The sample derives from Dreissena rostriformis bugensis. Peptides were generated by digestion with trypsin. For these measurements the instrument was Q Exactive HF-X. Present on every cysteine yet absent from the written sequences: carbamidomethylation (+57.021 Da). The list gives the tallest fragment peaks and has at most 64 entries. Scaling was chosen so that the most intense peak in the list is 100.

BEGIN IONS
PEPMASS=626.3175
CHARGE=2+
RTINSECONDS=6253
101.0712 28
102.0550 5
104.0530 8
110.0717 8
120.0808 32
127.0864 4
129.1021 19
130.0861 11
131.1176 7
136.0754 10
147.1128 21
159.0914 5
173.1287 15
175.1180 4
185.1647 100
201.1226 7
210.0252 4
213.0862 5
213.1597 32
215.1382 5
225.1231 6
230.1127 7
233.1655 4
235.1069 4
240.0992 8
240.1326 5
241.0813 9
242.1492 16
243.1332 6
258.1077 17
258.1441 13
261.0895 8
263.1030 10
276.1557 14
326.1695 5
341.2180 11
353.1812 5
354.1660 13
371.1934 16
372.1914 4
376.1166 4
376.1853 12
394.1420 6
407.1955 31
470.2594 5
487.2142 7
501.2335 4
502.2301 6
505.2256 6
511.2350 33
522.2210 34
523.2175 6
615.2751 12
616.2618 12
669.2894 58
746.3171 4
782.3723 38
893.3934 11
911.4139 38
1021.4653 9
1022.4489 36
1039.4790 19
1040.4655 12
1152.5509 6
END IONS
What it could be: {"VLQEIFDMEK": "99%"}
Modified residues: none
Chemical formula: C56H90N12O18S
Calculated mass: 1250.6217 Da
Explained intensity: 80%
Bond coverage: 9 of 9
Order not fixed by the main ion series: none
Annotation: 101.0712: Q immonium, 102.0550: E immonium, 104.0530: M immonium, 120.0808: F immonium, 129.1021: y1-H2O, 130.0861: y1-NH3, 147.1128: y1, 185.1647: a2, 213.1597: b2, 215.1382: int EI-CO, 225.1231: int EI-H2O, 230.1127: int QE-CO, 235.1069: int FD-CO, 240.0992: int QE-H2O, 242.1492: int LQ, 243.1332: int EI, 258.1077: int QE, 258.1441: y2-H2O, 261.0895: int ME, 263.1030: int FD, 276.1557: y2, 341.2180: b3, 353.1812: int LQE-H2O, 371.1934: int LQE, 376.1166: int DME, 376.1853: int IFD, 394.1420: int FDM, 407.1955: y3, 470.2594: b4, 505.2256: int EIFD, 511.2350: y8-H2O++, 522.2210: y4, 669.2894: y5, 782.3723: y6, 911.4139: y7, 1021.4653: y8-H2O, 1022.4489: y8-NH3, 1039.4790: y8, 1152.5509: y9